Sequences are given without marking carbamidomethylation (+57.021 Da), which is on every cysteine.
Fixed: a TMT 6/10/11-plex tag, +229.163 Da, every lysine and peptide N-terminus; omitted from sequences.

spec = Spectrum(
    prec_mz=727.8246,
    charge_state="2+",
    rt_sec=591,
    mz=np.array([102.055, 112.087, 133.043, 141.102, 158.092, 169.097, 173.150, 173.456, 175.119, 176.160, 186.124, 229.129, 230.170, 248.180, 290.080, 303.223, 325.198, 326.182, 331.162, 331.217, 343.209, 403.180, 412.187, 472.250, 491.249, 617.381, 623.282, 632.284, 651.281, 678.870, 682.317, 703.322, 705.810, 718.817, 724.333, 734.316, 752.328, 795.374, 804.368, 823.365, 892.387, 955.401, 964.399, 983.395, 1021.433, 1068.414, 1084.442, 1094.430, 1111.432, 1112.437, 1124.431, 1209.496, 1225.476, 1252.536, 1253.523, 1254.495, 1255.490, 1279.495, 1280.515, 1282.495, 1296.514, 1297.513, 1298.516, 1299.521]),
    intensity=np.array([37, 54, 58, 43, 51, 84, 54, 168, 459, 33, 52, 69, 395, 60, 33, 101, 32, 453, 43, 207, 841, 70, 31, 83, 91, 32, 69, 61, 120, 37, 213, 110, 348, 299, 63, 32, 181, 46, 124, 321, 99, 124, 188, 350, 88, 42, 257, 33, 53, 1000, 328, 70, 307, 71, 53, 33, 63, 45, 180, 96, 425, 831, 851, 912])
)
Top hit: TCCTACEPAR (confidence 99%)
Modifications: only the fixed ones
Formula: C53[13C]4H96N17[15N]O20S3
Monoisotopic mass: 1453.6315 Da
Explained intensity: 59%
Cleavages seen: 9 of 9
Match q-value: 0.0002
From protein: Cilia- and flagella-associated protein 65 (CFAP65, Q6ZU64)
Observed mass: 1453.635 Da
Labelled peaks: b7+ = 1112.437 | y3+ = 343.209 | y1+ = 175.119 | y3-NH3+ = 326.182 | tag ion = 230.170 | b6+ = 983.395 | y9+ = 1124.431 | b5+ = 823.365 | p-H2O++ = 718.817 | a7+ = 1084.442 | b1+ = 331.217 | y8+ = 964.399 | b4+ = 752.328 | b9+ = 1280.515 | a6+ = 955.401 | y7+ = 804.368 | b3+ = 651.281 | y6+ = 703.322 | a1+ = 303.223 | b2+ = 491.249 | int(PA) = 169.097 | y4+ = 472.250 | a9+ = 1252.536 | b8+ = 1209.496 | a3+ = 623.282 | y2-NH3+ = 229.129 | a4+ = 724.333 | y5+ = 632.284 | immonium C(cam) = 133.043 | immonium R-NH3 = 112.087 | y1-NH3+ = 158.092 | a5+ = 795.374 | int(PA-CO) = 141.102 | immonium E = 102.055 | int(CE) = 290.080 | b7-H2O+ = 1094.430 | b4-H2O+ = 734.316 | y3-H2O+ = 325.198

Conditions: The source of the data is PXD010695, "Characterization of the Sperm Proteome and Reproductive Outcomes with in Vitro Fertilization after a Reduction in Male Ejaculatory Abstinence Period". The origin of the sample is Homo sapiens. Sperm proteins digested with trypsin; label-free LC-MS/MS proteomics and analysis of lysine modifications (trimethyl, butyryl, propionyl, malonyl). Sample details: material: sperm from semen; clinical group: normal. enzyme=trypsin. Instrument: Orbitrap Fusion, HCD.